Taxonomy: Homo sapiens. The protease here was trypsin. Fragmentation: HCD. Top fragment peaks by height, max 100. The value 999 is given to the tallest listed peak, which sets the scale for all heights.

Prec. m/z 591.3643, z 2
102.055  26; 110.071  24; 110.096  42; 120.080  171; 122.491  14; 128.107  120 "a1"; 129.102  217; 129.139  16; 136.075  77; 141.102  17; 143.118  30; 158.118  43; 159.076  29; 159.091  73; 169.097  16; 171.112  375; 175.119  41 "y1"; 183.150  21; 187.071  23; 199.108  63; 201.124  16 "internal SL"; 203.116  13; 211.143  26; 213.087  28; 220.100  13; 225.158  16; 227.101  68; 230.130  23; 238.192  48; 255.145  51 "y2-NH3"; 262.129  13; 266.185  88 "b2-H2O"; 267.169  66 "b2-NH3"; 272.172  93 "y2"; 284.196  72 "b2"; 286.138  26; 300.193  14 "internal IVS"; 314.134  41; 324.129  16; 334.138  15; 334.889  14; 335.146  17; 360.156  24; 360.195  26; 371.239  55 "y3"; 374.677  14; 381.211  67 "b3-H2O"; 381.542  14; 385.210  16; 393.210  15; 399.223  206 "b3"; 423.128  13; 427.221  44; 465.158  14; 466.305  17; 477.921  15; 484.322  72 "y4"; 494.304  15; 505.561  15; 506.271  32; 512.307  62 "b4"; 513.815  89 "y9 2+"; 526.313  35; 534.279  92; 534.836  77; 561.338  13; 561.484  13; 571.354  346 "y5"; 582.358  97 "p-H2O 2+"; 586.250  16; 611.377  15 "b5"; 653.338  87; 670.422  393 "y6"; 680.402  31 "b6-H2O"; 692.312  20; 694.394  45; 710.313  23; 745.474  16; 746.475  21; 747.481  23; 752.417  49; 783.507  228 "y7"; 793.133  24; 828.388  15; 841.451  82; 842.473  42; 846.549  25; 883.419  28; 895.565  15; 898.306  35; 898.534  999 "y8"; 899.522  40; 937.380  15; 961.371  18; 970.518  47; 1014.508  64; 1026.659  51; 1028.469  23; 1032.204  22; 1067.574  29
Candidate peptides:
#1 (ac)-LKDIVSLVPR | very strong, 99%
Chemical formula: C54H96N14O15
Theoretical neutral mass: 1180.7180 Da
Precursor mass error: -3.3 ppm
Matched intensity: 51%
Bond coverage: 9 of 9
Protein: Fatty acid CoA ligase Acsl3 (ACSL3, O95573)
Organism: Homo sapiens
Order not fixed by the main ion series: none